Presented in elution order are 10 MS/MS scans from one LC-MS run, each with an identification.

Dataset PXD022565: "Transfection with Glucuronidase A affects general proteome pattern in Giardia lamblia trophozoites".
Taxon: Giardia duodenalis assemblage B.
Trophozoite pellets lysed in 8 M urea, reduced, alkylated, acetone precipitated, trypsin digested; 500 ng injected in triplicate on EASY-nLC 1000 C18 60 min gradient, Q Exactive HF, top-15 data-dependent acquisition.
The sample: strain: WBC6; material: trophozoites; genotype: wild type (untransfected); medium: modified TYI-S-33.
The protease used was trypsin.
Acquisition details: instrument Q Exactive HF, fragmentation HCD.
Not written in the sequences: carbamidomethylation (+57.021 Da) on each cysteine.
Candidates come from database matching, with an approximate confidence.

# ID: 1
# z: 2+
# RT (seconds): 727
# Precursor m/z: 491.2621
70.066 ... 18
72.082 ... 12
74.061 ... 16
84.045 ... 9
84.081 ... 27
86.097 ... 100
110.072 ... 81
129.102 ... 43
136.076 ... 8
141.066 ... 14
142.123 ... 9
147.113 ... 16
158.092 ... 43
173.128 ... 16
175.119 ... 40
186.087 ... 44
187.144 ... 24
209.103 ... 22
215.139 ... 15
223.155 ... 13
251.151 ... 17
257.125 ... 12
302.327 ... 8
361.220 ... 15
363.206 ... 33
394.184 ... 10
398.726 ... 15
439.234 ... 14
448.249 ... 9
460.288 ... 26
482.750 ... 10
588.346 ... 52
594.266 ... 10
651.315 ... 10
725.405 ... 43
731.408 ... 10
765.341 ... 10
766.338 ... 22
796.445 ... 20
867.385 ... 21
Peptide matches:
- NAAHQVSVR (confidence 90%)
Molecular formula: C40H68N16O13 | Intensity explained: 52%
Fragment assignments:
110.072  imm(H)
588.346  y(5)
186.087  b(2)
725.405  y(6)
158.092  a(2)
175.119  y(1)
363.206  y(6)^2
460.288  y(4)
209.103  int AH
796.445  y(7)
361.220  y(3)
398.726  y(7)^2
72.082  imm(V)
257.125  b(3)
394.184  b(4)
482.750  prec-NH3^2
84.045  imm(Q-NH3)

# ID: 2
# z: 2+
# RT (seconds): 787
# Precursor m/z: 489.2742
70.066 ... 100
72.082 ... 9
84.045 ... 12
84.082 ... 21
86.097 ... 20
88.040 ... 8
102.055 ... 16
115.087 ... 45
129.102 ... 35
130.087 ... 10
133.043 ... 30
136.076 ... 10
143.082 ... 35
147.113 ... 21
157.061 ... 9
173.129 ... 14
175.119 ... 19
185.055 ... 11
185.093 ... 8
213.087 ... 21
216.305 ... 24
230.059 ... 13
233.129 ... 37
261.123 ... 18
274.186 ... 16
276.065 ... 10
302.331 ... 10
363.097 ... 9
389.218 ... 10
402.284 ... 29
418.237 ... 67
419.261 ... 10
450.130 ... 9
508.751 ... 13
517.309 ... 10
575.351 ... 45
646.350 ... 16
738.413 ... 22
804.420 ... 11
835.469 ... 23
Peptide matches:
- AAPYGVGSKK (confidence 99%)
Molecular formula: C44H72N12O13 | Intensity explained: 59%
Fragment assignments:
70.066  imm(P)
418.237  y(8)^2
115.087  a(2)
575.351  y(6)
233.129  int PY-CO
129.102  y(1)-H2O
143.082  b(2)
835.469  y(8)
738.413  y(7)
147.113  y(1)
84.082  imm(K-NH3)
261.123  int PY
136.076  imm(Y)
130.087  y(1)-NH3
419.261  y(4)
72.082  imm(V)

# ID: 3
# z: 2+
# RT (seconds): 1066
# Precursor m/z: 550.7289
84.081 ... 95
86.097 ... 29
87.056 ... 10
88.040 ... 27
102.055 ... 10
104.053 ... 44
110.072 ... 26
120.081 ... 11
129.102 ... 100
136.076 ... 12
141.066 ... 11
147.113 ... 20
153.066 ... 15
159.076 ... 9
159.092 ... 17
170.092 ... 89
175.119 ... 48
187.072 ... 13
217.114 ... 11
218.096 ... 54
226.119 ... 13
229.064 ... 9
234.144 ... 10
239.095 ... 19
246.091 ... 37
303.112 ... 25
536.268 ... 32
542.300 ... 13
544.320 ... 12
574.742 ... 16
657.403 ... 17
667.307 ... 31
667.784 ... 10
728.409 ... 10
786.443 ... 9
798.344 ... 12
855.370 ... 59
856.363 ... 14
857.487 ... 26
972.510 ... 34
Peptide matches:
- NMGMMGSGTSK (confidence 99%)
Molecular formula: C41H73N13O16S3 | Intensity explained: 51%
Fragment assignments:
129.102  y(1)-H2O
84.081  imm(K-NH3)
855.370  y(9)
218.096  a(2)
104.053  imm(M)
246.091  b(2)
536.268  y(6)
667.307  y(7)
303.112  b(3)
147.113  y(1)
798.344  y(8)
87.056  a(1)
234.144  y(2)
229.064  b(2)-NH3

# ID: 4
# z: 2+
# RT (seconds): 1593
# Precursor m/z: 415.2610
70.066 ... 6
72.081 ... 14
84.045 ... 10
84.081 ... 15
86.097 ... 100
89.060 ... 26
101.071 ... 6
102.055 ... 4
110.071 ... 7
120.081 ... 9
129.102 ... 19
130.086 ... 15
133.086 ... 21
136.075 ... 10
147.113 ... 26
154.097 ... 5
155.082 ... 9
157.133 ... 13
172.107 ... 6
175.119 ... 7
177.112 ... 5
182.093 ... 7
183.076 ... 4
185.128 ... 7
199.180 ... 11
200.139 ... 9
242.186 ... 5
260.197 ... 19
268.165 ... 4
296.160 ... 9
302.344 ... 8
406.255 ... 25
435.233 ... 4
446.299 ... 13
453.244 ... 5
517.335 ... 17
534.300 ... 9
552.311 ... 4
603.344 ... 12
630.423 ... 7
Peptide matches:
- QALASVLK (confidence 99%)
Molecular formula: C37H68N10O11 | Intensity explained: 68%
Fragment assignments:
86.097  imm(L/I)
147.113  y(1)
406.255  prec-H2O^2
129.102  y(1)-H2O
260.197  y(2)
517.335  y(5)
130.086  y(1)-NH3
84.081  imm(K-NH3)
72.081  imm(V)
157.133  int AL-CO
446.299  y(4)
84.045  imm(Q-NH3)
296.160  b(3)-NH3
182.093  b(2)-H2O
630.423  y(6)
185.128  int AL
172.107  a(2)
101.071  a(1)
453.244  b(5)-H2O
242.186  y(2)-H2O
183.076  b(2)-NH3
552.311  b(6)-H2O

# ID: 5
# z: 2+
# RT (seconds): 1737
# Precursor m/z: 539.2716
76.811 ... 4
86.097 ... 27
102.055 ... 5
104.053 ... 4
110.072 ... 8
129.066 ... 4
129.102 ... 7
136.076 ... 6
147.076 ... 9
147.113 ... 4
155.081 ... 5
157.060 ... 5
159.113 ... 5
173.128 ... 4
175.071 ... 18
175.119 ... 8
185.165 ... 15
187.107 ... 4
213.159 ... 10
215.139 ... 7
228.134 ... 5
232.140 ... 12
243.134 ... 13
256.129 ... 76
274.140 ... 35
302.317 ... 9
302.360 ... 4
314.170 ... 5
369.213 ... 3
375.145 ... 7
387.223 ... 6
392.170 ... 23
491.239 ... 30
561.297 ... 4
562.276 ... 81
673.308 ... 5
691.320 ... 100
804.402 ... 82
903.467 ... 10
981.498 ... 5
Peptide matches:
- SSVLEAVCGR (confidence 99%)
Molecular formula: C43H76N14O16S | Intensity explained: 89%
Fragment assignments:
691.320  y(6)
804.402  y(7)
562.276  y(5)
256.129  b(3)-H2O
274.140  b(3)
491.239  y(4)
86.097  imm(L/I)
392.170  y(3)
175.071  b(2)
185.165  int VL-CO
243.134  int LE
232.140  y(2)
213.159  int VL
903.467  y(8)
147.076  a(2)
175.119  y(1)
375.145  y(3)-NH3
215.139  int LE-CO
387.223  b(4)
157.060  b(2)-H2O
314.170  int LEA
159.113  int SV-CO
102.055  imm(E)
673.308  y(6)-H2O
187.107  int SV
369.213  b(4)-H2O

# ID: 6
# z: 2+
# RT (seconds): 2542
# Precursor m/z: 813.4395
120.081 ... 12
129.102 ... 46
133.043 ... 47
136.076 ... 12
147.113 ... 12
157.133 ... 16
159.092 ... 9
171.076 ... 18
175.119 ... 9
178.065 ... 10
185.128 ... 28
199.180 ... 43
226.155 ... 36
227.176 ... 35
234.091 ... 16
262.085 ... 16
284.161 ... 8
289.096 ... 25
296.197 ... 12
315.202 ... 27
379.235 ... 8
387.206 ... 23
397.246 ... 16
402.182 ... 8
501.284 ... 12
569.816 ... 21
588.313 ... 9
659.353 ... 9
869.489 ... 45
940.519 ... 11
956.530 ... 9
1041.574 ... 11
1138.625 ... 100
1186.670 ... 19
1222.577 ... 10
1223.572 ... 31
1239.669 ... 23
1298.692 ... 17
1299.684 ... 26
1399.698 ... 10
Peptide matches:
- LLCTPTAPIASWPAK (confidence 99%)
Molecular formula: C75H120N18O20S | Intensity explained: 66%
Fragment assignments:
1138.625  y(11)
133.043  imm(C(cam))
129.102  y(1)-H2O
869.489  y(8)
199.180  a(2)
227.176  b(2)
185.128  int IA
315.202  y(3)
387.206  b(3)
1239.669  y(12)
569.816  y(11)^2
234.091  int CT-CO
157.133  int IA-CO
262.085  int CT
501.284  y(4)
147.113  y(1)
1041.574  y(10)
940.519  y(9)
1399.698  y(13)
659.353  y(6)
159.092  imm(W)
588.313  y(5)

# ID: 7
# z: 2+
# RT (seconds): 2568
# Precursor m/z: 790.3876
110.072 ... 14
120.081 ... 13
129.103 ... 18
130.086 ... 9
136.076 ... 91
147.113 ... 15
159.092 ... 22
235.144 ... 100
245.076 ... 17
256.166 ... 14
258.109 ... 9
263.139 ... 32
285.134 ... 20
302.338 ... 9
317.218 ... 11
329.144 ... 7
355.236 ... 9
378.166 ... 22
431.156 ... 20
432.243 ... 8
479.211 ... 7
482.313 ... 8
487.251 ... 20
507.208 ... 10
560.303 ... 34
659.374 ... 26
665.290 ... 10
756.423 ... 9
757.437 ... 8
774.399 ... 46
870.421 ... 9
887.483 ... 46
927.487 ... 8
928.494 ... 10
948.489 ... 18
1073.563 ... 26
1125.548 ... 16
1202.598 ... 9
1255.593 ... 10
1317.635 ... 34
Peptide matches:
- YVDEWIDVGADAVK (confidence 99%)
Molecular formula: C72H106N16O24 | Intensity explained: 74%
Fragment assignments:
235.144  a(2)
136.076  imm(Y)
774.399  y(8)
887.483  y(9)
560.303  y(6)
1317.635  y(12)
263.139  b(2)
1073.563  y(10)
659.374  y(7)
378.166  b(3)
159.092  imm(W)
431.156  int DEW
129.103  y(1)-H2O
245.076  int DE
147.113  y(1)
317.218  y(3)
507.208  b(4)
258.109  int ADA
1202.598  y(11)
130.086  y(1)-NH3
432.243  y(4)
479.211  a(4)

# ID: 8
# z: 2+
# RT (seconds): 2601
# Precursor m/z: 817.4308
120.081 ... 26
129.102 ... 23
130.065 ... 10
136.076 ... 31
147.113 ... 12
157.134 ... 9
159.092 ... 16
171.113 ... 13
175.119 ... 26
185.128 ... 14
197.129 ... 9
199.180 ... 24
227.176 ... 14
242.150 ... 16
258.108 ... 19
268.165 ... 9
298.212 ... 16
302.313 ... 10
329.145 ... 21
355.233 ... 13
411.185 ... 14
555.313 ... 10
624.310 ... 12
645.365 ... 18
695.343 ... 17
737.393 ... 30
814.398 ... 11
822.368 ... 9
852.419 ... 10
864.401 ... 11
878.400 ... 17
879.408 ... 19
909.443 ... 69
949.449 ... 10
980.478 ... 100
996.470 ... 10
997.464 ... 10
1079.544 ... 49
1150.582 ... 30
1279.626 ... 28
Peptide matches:
- LLQEAVAGDLSNFTR (confidence 99%)
Molecular formula: C71H116N20O24 | Intensity explained: 65%
Fragment assignments:
980.478  y(9)
909.443  y(8)
1079.544  y(10)
1150.582  y(11)
737.393  y(6)
1279.626  y(12)
175.119  y(1)
120.081  imm(F)
199.180  a(2)
329.145  int QEA
258.108  int QE
695.343  y(13)-H2O^2
242.150  int LQ
227.176  b(2)
355.233  b(3)
171.113  int AV
624.310  y(5)
555.313  b(5)
852.419  y(7)

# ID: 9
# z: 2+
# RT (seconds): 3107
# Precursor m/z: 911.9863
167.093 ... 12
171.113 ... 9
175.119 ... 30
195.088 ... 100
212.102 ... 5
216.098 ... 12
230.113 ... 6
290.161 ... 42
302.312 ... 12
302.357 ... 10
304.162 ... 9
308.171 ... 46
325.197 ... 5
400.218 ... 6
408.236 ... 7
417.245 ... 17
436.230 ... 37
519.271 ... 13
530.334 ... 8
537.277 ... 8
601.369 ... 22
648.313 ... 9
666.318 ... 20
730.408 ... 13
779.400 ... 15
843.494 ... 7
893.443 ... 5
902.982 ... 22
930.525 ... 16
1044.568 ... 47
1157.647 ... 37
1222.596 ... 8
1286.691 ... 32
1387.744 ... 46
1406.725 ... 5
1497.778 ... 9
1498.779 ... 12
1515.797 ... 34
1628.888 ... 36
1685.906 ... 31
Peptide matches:
- HGLQTEINSLEAIIER (confidence 99%)
Molecular formula: C78H131N23O27 | Intensity explained: 95%
Fragment assignments:
195.088  b(2)
1044.568  y(9)
1387.744  y(12)
308.171  b(3)
290.161  b(3)-H2O
1157.647  y(10)
436.230  b(4)
1628.888  y(14)
1515.797  y(13)
1286.691  y(11)
1685.906  y(15)
175.119  y(1)
601.369  y(5)
902.982  prec-H2O^2
666.318  b(6)
417.245  y(3)
930.525  y(8)
779.400  b(7)
519.271  b(5)-H2O
730.408  y(6)
1498.779  y(13)-NH3
167.093  a(2)
648.313  b(6)-H2O
304.162  y(2)
1497.778  y(13)-H2O
171.113  int GL
537.277  b(5)
530.334  y(4)
1222.596  b(11)
408.236  a(4)
843.494  y(7)
400.218  y(3)-NH3
230.113  int QT
1406.725  b(13)
212.102  int QT-H2O
893.443  b(8)

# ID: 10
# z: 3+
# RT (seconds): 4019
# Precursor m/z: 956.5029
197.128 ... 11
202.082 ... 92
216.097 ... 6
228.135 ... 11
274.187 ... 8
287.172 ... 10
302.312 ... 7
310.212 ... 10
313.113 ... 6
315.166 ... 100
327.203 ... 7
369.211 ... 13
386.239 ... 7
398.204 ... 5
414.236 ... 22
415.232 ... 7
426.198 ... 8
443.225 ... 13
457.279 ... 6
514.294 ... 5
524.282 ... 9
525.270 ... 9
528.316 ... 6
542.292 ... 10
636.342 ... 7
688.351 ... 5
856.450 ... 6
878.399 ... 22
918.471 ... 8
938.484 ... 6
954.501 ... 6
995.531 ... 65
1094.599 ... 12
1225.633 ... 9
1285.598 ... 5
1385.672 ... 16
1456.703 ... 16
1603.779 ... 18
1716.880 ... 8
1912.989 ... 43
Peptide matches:
- SNLVQSNLVPVLFACMVPYVFKGER (confidence 99%)
Molecular formula: C131H207N33O35S2 | Intensity explained: 85%
Fragment assignments:
315.166  b(3)
202.082  b(2)
995.531  y(8)
1912.989  y(16)
414.236  b(4)
1603.779  y(13)
1456.703  y(12)
1385.672  y(11)
443.225  int QSNL
1094.599  y(9)
197.128  int VP
228.135  int NL
287.172  a(3)
310.212  int LVP
542.292  b(5)
1225.633  y(10)
524.282  b(5)-H2O
525.270  b(5)-NH3
1716.880  y(14)
327.203  int NLV
636.342  y(5)
386.239  a(4)
856.450  b(8)
528.316  int PVLFA
457.279  int PVLF
938.484  b(9)-NH3
216.097  int QS
514.294  a(5)
688.351  int PVLFAC